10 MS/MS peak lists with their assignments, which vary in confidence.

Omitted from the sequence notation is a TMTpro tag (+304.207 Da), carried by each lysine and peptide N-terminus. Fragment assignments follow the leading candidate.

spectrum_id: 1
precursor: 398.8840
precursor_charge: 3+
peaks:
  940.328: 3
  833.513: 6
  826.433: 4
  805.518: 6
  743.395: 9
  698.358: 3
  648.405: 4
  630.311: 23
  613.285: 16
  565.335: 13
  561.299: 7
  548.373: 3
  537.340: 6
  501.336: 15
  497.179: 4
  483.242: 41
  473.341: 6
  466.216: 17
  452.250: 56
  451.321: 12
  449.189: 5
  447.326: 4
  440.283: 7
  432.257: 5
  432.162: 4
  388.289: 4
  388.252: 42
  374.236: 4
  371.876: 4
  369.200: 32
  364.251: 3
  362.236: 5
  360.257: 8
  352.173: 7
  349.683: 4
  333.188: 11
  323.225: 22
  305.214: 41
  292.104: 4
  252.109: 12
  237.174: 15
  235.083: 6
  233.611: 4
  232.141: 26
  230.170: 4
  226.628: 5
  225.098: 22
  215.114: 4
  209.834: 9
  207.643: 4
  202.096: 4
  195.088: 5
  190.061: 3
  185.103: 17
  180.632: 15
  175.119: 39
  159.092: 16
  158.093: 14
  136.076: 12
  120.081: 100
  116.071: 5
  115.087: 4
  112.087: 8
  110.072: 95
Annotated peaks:
175.119: y1 +R
232.141: y2 +G
369.200: y3 +H
185.103: y3^2
483.242: y4 +N
630.311: y5 +F
743.395: y6 +I
452.250: b1 +M[Oxidation]
565.335: b2 +I
158.093: y1-NH3
215.114: y2-NH3
352.173: y3-NH3
466.216: y4-NH3
233.611: y4-NH3^2
613.285: y5-NH3
501.336: b2-CH4SO
648.405: b3-CH4SO
537.340: a2
195.088: internal-HG
252.109: internal-NH
110.072: imm. H
112.087: imm. R-NH3
120.081: imm. F
305.214: intact tag
Ranked matches:
* M[Oxidation]IFNHGR (confidence 99%)
From protein: Glomulin (GLMN, Q92990) | Neutral mass: 1193.630 Da | Residues the ladder does not order: none

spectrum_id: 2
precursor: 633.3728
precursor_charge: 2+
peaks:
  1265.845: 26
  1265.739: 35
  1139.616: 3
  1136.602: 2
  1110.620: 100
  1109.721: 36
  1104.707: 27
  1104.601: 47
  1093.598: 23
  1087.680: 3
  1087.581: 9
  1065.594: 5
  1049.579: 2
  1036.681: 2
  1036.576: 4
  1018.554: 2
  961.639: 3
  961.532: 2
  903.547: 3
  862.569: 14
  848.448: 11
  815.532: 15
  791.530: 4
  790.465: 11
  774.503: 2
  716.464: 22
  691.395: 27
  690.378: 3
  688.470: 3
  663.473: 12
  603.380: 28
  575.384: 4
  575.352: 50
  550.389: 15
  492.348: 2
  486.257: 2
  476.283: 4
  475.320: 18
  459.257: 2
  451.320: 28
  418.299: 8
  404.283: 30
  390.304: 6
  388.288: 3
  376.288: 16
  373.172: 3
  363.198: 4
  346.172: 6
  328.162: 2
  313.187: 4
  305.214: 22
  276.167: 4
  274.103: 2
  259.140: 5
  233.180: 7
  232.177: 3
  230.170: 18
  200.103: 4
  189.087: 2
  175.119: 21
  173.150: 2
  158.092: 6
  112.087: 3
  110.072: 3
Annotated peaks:
175.119: y1 +R
276.167: y2 +T
363.198: y3 +S
476.283: y4 +L
575.352: y5 +V
690.378: y6 +D
848.448: y8 +GT
418.299: b1 +I
475.320: b2 +G
691.395: b4 +TD
790.465: b5 +V
903.547: b6 +L
158.092: y1-NH3
259.140: y2-NH3
346.172: y3-NH3
459.257: y4-NH3
390.304: a1
1265.739: parent
274.103: internal-GTD
373.172: internal-GTDV
112.087: imm. R-NH3
305.214: intact tag
Ranked matches:
* IGTDVLSTR (confidence 99%)
From protein: Mast cell carboxypeptidase A (CPA3, P15088) | Neutral mass: 1264.731 Da | Residues the ladder does not order: none

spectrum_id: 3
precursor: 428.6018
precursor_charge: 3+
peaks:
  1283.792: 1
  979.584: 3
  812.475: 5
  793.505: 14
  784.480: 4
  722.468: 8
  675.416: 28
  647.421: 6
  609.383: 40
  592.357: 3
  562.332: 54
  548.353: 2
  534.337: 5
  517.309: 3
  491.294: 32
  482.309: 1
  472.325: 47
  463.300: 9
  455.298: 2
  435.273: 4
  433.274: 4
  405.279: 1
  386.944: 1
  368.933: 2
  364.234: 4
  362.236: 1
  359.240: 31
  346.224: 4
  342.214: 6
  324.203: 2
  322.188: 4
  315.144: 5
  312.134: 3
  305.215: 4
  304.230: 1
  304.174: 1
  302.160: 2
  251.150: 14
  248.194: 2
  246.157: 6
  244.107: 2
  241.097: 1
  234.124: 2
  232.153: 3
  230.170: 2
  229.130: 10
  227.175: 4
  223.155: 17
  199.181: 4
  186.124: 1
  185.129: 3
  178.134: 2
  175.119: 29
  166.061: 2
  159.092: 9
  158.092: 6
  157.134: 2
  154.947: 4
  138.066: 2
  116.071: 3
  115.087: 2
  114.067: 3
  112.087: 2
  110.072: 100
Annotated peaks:
175.119: y1 +R
246.157: y2 +A
359.240: y3 +L
472.325: y4 +I
609.383: y5 +H
722.468: y6 +L
793.505: y7 +A
491.294: b1 +W
562.332: b2 +A
675.416: b3 +L
812.475: b4 +H
158.092: y1-NH3
229.130: y2-NH3
342.214: y3-NH3
455.298: y4-NH3
592.357: y5-NH3
463.300: a1
534.337: a2
647.421: a3
784.480: a4
1283.792: parent
157.134: internal-AL-CO
185.129: internal-AL
199.181: internal-IL-CO
223.155: internal-LH-CO
227.175: internal-IL
251.150: internal-LH
322.188: internal-ALH
364.234: internal-LHI
435.273: internal-ALHI
110.072: imm. H
112.087: imm. R-NH3
159.092: imm. W
305.215: intact tag
Ranked matches:
* WALHILAR (confidence 99%)
From protein: Importin-7 (IPO7, O95373) | Neutral mass: 1282.784 Da | Residues the ladder does not order: none

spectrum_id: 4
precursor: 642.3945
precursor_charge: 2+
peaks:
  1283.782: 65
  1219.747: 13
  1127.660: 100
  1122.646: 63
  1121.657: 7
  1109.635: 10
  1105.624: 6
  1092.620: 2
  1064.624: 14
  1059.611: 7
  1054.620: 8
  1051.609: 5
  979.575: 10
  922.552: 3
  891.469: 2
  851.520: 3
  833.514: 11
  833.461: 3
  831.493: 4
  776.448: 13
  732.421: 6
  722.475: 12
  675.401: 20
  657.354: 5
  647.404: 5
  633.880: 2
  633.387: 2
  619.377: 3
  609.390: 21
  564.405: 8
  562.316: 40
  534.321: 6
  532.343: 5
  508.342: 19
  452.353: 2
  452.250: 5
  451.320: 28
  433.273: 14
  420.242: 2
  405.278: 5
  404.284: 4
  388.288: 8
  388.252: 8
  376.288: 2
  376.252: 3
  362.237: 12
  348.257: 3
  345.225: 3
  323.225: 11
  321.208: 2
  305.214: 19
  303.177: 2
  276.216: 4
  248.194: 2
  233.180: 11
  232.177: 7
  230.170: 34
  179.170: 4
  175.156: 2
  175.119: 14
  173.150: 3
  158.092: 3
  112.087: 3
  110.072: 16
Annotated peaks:
451.320: y1 +K
508.342: y2 +G
609.390: y3 +T
722.475: y4 +I
851.520: y5 +E
922.552: y6 +A
362.237: b1 +G
433.273: b2 +A
562.316: b3 +E
675.401: b4 +I
776.448: b5 +T
405.278: a2
534.321: a3
647.404: a4
633.387: parent-H2O^2
633.880: parent-NH3^2
1283.782: parent
305.214: intact tag
Ranked matches:
* GAEITGK (confidence 98%)
From protein: Spartin (SPART, Q8N0X7) | Neutral mass: 1282.774 Da | Residues the ladder does not order: none

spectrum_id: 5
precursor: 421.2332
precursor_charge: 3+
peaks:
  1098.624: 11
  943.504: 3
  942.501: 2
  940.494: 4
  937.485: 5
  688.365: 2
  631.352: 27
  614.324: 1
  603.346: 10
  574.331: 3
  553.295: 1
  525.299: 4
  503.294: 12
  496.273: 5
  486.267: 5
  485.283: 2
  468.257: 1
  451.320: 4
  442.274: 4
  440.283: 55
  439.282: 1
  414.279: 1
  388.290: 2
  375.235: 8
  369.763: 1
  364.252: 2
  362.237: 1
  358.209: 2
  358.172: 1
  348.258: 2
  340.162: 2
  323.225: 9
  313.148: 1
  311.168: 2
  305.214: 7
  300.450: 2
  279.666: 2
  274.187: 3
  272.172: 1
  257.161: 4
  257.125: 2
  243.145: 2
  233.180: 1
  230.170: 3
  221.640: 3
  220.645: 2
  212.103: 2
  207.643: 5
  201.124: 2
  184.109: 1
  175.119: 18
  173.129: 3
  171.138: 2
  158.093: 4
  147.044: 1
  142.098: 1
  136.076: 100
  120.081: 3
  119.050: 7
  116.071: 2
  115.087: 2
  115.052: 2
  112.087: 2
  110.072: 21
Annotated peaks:
175.119: y1 +R
274.187: y2 +V
375.235: y3 +T
503.294: y4 +Q
574.331: y5 +A
688.365: b3 +YYG
158.093: y1-NH3
257.161: y2-NH3
358.209: y3-NH3
485.283: y4-H2O
486.267: y4-NH3
243.145: y4-H2O^2
614.324: y6-NH3
440.283: a1
603.346: a2
173.129: internal-TV-CO
201.124: internal-TV
257.125: internal-GAQ
358.172: internal-GAQT
112.087: imm. R-NH3
136.076: imm. Y
305.214: intact tag
Ranked matches:
* YYGAQTVR (confidence 99%)
From protein: Fumarate hydratase, mitochondrial (FH, P07954) | Neutral mass: 1260.678 Da | Residues the ladder does not order: Y1-G3

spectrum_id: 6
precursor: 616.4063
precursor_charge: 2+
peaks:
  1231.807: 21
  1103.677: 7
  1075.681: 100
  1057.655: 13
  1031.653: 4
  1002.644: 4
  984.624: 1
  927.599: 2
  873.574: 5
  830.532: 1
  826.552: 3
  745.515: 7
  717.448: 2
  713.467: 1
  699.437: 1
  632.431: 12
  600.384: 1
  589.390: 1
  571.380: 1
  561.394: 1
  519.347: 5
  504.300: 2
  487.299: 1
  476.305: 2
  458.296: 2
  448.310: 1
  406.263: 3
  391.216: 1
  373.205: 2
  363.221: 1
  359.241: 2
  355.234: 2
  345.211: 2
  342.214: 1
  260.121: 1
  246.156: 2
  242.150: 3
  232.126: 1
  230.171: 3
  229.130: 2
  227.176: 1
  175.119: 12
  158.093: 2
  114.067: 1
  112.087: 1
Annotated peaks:
175.119: y1 +R
246.156: y2 +A
359.241: y3 +L
600.384: y5 +QI
713.467: y6 +L
519.347: b2 +LT
632.431: b3 +L
873.574: b5 +QI
158.093: y1-NH3
229.130: y2-NH3
342.214: y3-NH3
1231.807: parent
112.087: imm. R-NH3
Ranked matches:
* LTLQILAR (confidence 60%)
* LTLIQLAR (confidence 25%)
* TLLQILAR (confidence 15%)
Neutral mass: 1230.798 Da

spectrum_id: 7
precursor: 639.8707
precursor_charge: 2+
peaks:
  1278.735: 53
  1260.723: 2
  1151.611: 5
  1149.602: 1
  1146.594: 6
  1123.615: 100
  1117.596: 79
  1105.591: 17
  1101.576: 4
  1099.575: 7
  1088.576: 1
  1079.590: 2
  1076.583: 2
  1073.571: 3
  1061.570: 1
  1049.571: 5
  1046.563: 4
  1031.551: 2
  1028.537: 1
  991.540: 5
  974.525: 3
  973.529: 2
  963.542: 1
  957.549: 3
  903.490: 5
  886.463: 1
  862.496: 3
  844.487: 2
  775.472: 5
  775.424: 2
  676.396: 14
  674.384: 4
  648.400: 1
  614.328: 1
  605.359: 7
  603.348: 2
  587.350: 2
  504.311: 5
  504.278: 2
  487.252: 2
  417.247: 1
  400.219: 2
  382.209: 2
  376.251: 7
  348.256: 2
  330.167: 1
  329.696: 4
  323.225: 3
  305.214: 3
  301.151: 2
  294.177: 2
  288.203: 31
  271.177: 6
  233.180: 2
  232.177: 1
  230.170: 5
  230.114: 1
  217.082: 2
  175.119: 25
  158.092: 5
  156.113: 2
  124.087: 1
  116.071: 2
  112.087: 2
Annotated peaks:
175.119: y1 +R
288.203: y2 +L
417.247: y3 +E
504.278: y4 +S
603.348: y5 +V
674.384: y6 +A
775.424: y7 +T
903.490: y8 +Q
376.251: b1 +A
504.311: b2 +Q
605.359: b3 +T
676.396: b4 +A
775.472: b5 +V
862.496: b6 +S
991.540: b7 +E
158.092: y1-NH3
271.177: y2-NH3
400.219: y3-NH3
487.252: y4-NH3
886.463: y8-NH3
587.350: b3-H2O
844.487: b6-H2O
973.529: b7-H2O
348.256: a1
648.400: a4
963.542: a7
1278.735: parent
301.151: internal-QTA
330.167: internal-SEL
112.087: imm. R-NH3
305.214: intact tag
Ranked matches:
* AQTAVSELR (confidence 99%)
From protein: Hsp90 co-chaperone Cdc37-like 1 (CDC37L1, Q7L3B6) | Neutral mass: 1277.727 Da | Residues the ladder does not order: none

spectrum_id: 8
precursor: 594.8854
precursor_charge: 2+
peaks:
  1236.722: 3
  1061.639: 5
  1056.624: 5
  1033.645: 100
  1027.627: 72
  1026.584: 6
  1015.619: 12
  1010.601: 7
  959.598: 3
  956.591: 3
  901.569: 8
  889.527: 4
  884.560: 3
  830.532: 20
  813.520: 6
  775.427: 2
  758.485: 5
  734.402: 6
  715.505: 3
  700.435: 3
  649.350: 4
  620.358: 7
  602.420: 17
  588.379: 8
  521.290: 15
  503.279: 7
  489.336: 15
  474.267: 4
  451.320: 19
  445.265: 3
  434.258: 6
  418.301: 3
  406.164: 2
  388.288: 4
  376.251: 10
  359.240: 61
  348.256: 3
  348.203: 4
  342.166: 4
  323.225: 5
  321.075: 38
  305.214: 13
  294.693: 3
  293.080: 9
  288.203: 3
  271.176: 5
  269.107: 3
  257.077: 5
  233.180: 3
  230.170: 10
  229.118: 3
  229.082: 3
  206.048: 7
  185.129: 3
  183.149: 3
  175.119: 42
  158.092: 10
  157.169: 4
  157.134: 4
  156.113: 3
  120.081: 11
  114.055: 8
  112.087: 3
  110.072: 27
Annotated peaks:
175.119: y1 +R
288.203: y2 +L
359.240: y3 +A
474.267: y4 +D
700.435: y6 +LL
813.520: y7 +L
376.251: b1 +A
489.336: b2 +L
602.420: b3 +L
715.505: b4 +L
830.532: b5 +D
901.569: b6 +A
158.092: y1-NH3
271.176: y2-NH3
348.256: a1
112.087: imm. R-NH3
305.214: intact tag
Ranked matches:
* ALLLDALR (confidence 99%)
From protein: GH3 domain-containing protein (GHDC, Q8N2G8) | Neutral mass: 1187.756 Da | Residues the ladder does not order: none

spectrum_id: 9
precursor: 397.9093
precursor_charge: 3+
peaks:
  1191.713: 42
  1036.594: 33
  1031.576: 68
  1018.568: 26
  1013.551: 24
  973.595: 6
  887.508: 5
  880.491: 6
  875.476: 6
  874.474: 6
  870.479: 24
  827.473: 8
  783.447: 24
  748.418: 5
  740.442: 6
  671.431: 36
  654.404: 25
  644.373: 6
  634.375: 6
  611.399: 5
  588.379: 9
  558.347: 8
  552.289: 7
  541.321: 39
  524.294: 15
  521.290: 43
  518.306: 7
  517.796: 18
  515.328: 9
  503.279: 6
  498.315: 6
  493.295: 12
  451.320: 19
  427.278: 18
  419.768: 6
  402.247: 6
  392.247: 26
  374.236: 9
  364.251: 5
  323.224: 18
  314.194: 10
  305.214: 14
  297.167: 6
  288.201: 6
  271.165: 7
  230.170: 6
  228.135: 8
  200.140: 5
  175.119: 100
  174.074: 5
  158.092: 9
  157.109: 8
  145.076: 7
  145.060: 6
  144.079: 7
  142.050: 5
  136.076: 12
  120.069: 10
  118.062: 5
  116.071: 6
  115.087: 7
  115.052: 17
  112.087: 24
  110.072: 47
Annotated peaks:
175.119: y1 +R
558.347: y4 +NLR
671.431: y5 +L
392.247: b1 +S
521.290: b2 +E
634.375: b3 +L
748.418: b4 +N
157.109: y1-H2O
158.092: y1-NH3
314.194: y2-NH3
427.278: y3-NH3
541.321: y4-NH3
271.165: y4-NH3^2
654.404: y5-NH3
783.447: y6-NH3
503.279: b2-H2O
364.251: a1
493.295: a2
1191.713: parent
112.087: imm. R-NH3
305.214: intact tag
Ranked matches:
* SELNLRR (confidence 99%)
From protein: Glucose-6-phosphate isomerase (GPI, P06744) | Neutral mass: 1190.706 Da | Residues the ladder does not order: L5-R6

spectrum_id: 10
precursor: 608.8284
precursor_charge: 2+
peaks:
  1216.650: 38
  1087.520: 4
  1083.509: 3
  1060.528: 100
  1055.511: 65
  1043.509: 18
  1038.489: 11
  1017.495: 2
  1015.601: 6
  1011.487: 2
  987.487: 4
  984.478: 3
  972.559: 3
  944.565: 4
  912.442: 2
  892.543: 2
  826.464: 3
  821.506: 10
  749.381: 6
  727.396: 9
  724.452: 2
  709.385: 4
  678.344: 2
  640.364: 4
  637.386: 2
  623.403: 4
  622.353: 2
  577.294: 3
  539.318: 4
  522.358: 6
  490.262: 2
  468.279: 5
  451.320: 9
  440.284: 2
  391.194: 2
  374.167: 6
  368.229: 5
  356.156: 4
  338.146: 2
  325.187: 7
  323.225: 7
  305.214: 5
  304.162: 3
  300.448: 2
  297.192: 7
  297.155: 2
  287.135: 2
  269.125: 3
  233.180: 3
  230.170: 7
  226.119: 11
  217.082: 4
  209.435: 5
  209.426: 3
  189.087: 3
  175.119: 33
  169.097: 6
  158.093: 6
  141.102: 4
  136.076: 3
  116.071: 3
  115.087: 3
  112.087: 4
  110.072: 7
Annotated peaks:
175.119: y1 +R
304.162: y2 +E
391.194: y3 +S
490.262: y4 +V
577.294: y5 +S
678.344: y6 +T
749.381: y7 +A
468.279: b1 +Y
539.318: b2 +A
640.364: b3 +T
727.396: b4 +S
826.464: b5 +V
158.093: y1-NH3
287.135: y2-NH3
374.167: y3-NH3
622.353: b3-H2O
709.385: b4-H2O
440.284: a1
1216.650: parent
112.087: imm. R-NH3
136.076: imm. Y
305.214: intact tag
Ranked matches:
* YATSVSER (confidence 99%)
From protein: Rab11 family-interacting protein 1 (RAB11FIP1, Q6WKZ4) | Neutral mass: 1215.642 Da | Residues the ladder does not order: none

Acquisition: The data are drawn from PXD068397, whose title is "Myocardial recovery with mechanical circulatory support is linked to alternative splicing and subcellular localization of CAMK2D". Biological source: Homo sapiens. Peptides were generated by digestion with trypsin. MS instrument: Q Exactive HF-X. Note that fragments of known charge are reported as if singly charged.